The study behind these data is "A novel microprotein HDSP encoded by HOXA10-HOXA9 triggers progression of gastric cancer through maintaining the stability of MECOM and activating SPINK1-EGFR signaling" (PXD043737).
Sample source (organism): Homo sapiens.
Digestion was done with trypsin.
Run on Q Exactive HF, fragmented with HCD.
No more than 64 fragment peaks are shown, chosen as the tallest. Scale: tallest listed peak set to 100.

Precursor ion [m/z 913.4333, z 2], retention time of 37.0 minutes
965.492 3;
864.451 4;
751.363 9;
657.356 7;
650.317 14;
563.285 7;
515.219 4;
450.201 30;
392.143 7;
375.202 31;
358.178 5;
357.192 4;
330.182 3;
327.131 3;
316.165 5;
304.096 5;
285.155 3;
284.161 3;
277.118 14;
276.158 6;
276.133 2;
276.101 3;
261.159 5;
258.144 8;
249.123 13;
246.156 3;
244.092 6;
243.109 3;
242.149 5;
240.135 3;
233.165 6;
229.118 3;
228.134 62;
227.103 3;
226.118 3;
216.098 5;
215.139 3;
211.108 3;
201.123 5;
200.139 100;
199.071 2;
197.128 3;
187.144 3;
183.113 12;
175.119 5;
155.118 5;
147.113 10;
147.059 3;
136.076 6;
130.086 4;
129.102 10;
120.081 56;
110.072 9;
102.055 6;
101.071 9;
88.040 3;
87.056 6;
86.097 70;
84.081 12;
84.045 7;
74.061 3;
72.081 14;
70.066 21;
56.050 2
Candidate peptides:
1) NLFEDQNTLTSIC[Propionamide]EK	99%
PTMs: propionamide on C13
Molecular formula: C77H124N20O29S
Calculated mass: 1824.8564 Da
Share of listed intensity explained: 83%
Cleavages seen: 10 of 14
Source protein: Exportin-2 (CSE1L, P55060)
Order not shown by the fragments: N1-L2, E4-N7
Fragment ions: 200.139: a2, 86.097: imm(L/I), 228.134: b2, 120.081: imm(F), 375.202: b3, 450.201: y3, 277.118: int(FE), 650.317: y5, 249.123: int(FE-CO), 183.113: int(SI-H2O), 84.081: imm(K-NH3), 147.113: y1, 129.102: y1-H2O, 751.363: y6, 101.071: imm(Q), 258.144: y2-H2O, 392.143: int(FED), 84.045: imm(E-H2O), 563.285: y4, 87.056: a1, 276.158: y2, 102.055: imm(E), 244.092: int(DQ), 233.165: int(LF-CO), 304.096: int(C[Propionamide]E), 201.123: int(SI), 358.178: b3-NH3, 261.159: int(LF), 216.098: int(NT), 357.192: b3-H2O, 130.086: y1-NH3, 864.451: y7, 74.061: imm(T), 211.108: b2-NH3, 88.040: imm(D), 243.109: int(QN), 197.128: int(TL-H2O), 215.139: int(TL), 187.144: int(TL-CO), 965.492: y8, 276.101: int(C[Propionamide]E-CO)